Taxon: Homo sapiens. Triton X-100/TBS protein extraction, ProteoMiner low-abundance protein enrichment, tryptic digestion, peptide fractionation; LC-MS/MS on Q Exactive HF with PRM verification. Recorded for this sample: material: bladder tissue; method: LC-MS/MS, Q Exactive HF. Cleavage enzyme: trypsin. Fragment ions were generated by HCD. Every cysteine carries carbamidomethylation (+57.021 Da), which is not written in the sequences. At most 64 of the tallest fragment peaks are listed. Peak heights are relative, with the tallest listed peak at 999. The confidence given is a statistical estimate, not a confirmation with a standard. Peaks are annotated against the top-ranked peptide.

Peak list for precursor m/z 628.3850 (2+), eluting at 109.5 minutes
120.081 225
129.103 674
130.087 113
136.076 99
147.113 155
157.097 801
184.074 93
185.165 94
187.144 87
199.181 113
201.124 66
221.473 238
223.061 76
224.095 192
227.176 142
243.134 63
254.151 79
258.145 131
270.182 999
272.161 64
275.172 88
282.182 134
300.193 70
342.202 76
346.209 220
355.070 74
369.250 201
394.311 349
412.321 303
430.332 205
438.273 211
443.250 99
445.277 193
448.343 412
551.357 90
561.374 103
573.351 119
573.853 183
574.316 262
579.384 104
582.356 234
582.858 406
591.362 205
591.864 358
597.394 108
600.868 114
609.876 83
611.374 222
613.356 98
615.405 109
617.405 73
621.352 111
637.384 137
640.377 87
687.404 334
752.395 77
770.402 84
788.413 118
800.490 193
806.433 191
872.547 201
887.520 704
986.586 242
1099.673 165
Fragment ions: {"y1 +K": 147.113, "y2 +Q": 275.172, "y3 +A": 346.209, "y4 +V": 445.277, "y5 +E": 574.316, "y6 +I": 687.404, "y7 +L": 800.490, "y8 +S": 887.520, "y9 +V": 986.586, "y10 +L": 1099.673, "b1 +(carb)-I": 157.097, "b2 +L": 270.182, "b3 +V": 369.250, "y1-NH3": 130.087, "y2-NH3": 258.145, "b4-H2O": 438.273, "b5-H2O": 551.357, "a1": 129.103, "LI-CO internal": 199.181, "SL internal": 201.124, "LI internal": 227.176, "IE internal": 243.134, "LVS-H2O internal": 282.182, "LVS internal": 300.193, "IEV internal": 342.202, "SLIE internal": 443.250}
Match: (carb)-ILVSLIEVAQK, 0.99
Modifications: carbamylation on the N-terminus | Calculated monoisotopic mass: 1254.7547 Da | Precursor mass error: +0.6 ppm | Explained intensity: 52% | Backbone bonds with an ion: 10 of 10 | From protein: Ubiquitin-associated domain-containing protein 1 (UBAC1, Q9BSL1) | Position in protein: 155-165 | Organism: Homo sapiens | Residues the ladder does not order: none